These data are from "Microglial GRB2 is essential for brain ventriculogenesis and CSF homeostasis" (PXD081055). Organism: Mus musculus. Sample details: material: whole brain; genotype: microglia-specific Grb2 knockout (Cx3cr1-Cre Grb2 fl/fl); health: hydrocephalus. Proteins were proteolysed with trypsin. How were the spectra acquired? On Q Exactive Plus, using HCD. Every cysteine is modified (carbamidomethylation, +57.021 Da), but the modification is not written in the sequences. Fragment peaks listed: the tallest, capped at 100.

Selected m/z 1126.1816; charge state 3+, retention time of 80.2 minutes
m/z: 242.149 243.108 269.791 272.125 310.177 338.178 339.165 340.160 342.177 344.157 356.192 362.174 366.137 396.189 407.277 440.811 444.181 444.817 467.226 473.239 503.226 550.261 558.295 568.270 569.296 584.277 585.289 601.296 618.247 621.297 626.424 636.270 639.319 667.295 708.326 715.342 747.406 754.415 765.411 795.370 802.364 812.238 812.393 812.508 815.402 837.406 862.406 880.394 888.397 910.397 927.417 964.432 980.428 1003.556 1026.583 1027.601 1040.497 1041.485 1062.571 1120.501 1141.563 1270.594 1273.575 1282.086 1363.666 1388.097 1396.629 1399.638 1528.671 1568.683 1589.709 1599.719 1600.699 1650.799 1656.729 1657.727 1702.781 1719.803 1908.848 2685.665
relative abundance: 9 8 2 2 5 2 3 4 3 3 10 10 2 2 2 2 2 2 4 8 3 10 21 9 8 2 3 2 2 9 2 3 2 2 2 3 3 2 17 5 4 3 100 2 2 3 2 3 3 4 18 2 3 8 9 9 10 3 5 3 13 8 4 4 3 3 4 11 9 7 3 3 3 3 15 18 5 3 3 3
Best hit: QLNQTASAPNHTADN[Deamidated]GVGAEEETLDPNQYYK
Confidence in the match: about even
Alternative assignments: QLNQTASAPNHTADNGVGAEEETLDPNQYYK with an M+1 precursor (less likely)
Peaks accounted for under the best match: 812.39 -> y_6; 1657.73 -> y_14 isotope; 927.42 -> y_7; 1656.73 -> y_14; 1141.56 -> y_9; 1399.64 -> y_11; 1040.50 -> y_8; 356.19 -> b_3; 242.15 -> b_2; 568.27 -> b_5-NH3; 1528.67 -> y_12; 1270.59 -> y_10; 473.24 -> y_3; 243.11 -> internal NQ; 1702.78 -> b_17-H2O; 310.18 -> y_2; 795.37 -> y_6-NH3; 1396.63 -> y_26++; 340.16 -> internal PNQ; 467.23 -> b_4-NH3; 802.36 -> b_16-H2O++; 910.40 -> y_7-NH3; 1282.09 -> y_23++; 503.23 -> internal PNQY; 344.16 -> internal NQT; 980.43 -> b_20-H2O++; 715.34 -> y_5; 1599.72 -> y_13; 1388.10 -> y_26-NH3++; 1120.50 -> prec-NH3+++; 339.17 -> b_3-NH3; 880.39 -> b_18-H2O++; 585.29 -> b_5; 636.27 -> internal PNHTAD; 584.28 -> y_4-NH3; 964.43 -> y_17++; 639.32 -> b_6-NH3; 272.13 -> internal N[Deamidated]GV; 601.30 -> y_4; 338.18 -> b_3-H2O